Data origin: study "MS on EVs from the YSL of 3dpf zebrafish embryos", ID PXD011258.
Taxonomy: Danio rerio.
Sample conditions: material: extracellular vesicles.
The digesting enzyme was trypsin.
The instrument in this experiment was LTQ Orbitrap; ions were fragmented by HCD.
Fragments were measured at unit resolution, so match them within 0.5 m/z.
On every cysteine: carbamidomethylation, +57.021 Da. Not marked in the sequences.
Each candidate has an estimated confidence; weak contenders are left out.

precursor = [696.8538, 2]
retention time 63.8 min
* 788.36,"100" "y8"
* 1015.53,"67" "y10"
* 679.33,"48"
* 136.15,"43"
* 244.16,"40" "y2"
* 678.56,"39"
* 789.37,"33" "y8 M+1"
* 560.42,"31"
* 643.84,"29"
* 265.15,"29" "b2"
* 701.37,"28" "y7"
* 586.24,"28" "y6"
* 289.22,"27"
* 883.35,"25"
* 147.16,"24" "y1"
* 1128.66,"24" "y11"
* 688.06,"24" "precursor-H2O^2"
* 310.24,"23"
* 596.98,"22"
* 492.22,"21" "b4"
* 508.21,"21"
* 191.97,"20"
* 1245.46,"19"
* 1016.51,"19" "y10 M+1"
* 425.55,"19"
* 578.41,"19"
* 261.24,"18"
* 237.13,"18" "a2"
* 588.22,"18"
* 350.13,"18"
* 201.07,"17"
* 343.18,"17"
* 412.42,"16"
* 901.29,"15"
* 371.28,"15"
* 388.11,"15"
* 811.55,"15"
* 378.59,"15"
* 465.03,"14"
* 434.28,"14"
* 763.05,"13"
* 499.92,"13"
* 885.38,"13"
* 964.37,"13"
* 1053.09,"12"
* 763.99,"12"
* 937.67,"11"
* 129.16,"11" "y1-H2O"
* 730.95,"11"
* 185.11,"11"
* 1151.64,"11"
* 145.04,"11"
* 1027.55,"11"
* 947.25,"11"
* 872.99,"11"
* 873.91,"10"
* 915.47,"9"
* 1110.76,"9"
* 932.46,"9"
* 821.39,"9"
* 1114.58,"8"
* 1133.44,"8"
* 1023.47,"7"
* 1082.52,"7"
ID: YTINISN[+0.9840]GVGEPK (secure)
Calculated mass: 1391.6933 Da
Bonds covered: 8 of 12
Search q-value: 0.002
Species: Danio rerio
Neutral mass: 1391.693 Da
Order taken from the database: Y1-T2, G8-E11